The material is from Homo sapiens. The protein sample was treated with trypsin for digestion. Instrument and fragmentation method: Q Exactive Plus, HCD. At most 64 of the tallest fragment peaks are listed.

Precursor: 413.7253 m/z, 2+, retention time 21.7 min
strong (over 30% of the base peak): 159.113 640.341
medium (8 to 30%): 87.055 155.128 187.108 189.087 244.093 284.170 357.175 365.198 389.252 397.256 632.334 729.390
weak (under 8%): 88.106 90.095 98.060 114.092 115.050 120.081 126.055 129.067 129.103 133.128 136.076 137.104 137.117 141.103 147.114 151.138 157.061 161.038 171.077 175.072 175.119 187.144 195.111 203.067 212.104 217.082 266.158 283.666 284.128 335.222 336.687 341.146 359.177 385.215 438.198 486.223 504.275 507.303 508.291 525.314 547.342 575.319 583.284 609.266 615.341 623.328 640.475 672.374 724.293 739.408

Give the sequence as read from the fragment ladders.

Precursor record: m/z 413.7253 | charge 2+ | neutral mass 825.436 Da.

The y ions, taken from the C-terminus, build up from water plus a proton (19.018):
y1 155.128: +136.110 = K(+8.01)
y2 284.170: +129.042 = E
y3 397.256: +113.086 = L/I
y4 525.314: +128.058 = Q
y5 640.341: +115.027 = D
y6 739.408: +99.067 = V
From: last y ion; to: whole peptide (MH+); difference: 87.04 = S

The peptide that matches is SVDQLEK(+8), with a calculated mass of 825.432 Da. The steps do not tell L from I, so the letters chosen there are not shown by the ladders.

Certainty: 99%
Peak identities:
m/z 155.128: y1
m/z 284.170: y2
m/z 397.256: y3
m/z 525.314: y4
m/z 640.341: y5
m/z 739.408: y6
m/z 187.108: b2
m/z 137.117: y1-H2O
m/z 266.158: y2-H2O
m/z 507.303: y4-H2O
m/z 508.291: y4-NH3
m/z 284.128: b3-H2O
m/z 159.113: a2
m/z 244.093: internal-DQ
m/z 486.223: internal-DQLE